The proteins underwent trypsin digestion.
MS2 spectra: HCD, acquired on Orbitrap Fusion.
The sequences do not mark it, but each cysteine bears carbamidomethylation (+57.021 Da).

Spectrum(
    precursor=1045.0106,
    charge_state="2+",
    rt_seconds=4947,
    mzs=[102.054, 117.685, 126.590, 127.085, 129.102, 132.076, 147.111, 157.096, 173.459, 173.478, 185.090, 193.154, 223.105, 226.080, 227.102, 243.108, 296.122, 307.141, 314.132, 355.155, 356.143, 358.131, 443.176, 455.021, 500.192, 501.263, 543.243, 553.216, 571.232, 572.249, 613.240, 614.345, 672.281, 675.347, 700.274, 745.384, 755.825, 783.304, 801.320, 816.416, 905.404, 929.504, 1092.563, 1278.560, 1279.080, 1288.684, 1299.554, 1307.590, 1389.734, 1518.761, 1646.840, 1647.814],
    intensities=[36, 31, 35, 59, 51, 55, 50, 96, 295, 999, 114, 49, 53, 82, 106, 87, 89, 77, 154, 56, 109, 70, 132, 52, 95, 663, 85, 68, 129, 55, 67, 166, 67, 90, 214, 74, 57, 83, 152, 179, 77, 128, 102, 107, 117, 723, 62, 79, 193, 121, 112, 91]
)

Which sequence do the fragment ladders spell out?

Neutral mass 2088.007 Da (precursor m/z 1045.0106, 2+).

y ions, from the C-terminus, starting at water plus a proton (19.018):
y1 147.111: +128.093 = K
y? 501.263: +354.152 = a gap of unknown composition
y? 614.345: +113.082 = L/I
y? 745.384: +131.039 = M
y? 816.416: +71.032 = A
y? 929.504: +113.088 = L/I
y? 1092.563: +163.059 = Y
y? 1288.684: +196.121 = a mass that would fit P + V
y? 1389.734: +101.050 = T
y? 1518.761: +129.027 = E
The gap from the last y ion to the whole peptide (MH+) is 570.25, which corresponds to a gap of unknown composition

b series, read from the N-terminus, beginning at a proton (1.007):
b2 185.090: +184.083 = a mass that would fit P + S
b3 314.132: +129.042 = E
b4 443.176: +129.044 = E
b5 500.192: +57.016 = G
b6 571.232: +71.040 = A
b7 700.274: +129.042 = E
b8 801.320: +101.046 = T

These singly charged ions give only part of the sequence: [gap 184.083]EEGAET[gap 196.121]YLAML[gap 354.152]K. Leu and Ile weigh the same, so both are written L.

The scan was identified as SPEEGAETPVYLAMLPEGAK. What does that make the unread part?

SP weighs 184.085, for the gap of 184.083.
PV weighs 196.121, for the gap of 196.121.
PEGA weighs 354.154, for the gap of 354.152.
Calculated mass 2088.009 Da; observed 2088.007 Da.

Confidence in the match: 99%
Assigned peaks: 147.11 (y1+), 501.26 (y5+), 614.35 (y6+), 745.38 (y7+), 816.42 (y8+), 929.50 (y9+), 1092.56 (y10+), 1288.68 (y12+), 1389.73 (y13+), 1518.76 (y14+), 1646.84 (y16+), 185.09 (b2+), 314.13 (b3+), 443.18 (b4+), 500.19 (b5+), 571.23 (b6+), 700.27 (b7+), 801.32 (b8+), 129.10 (y1-H2O+), 296.12 (b3-H2O+), 553.22 (b6-H2O+), 783.30 (b8-H2O+), 157.10 (a2+), 672.28 (a7+), 227.10 (PE internal), 356.14 (PEE internal), 613.24 (PEEGAE internal), 675.35 (PVYLAM internal), 102.05 (immonium E)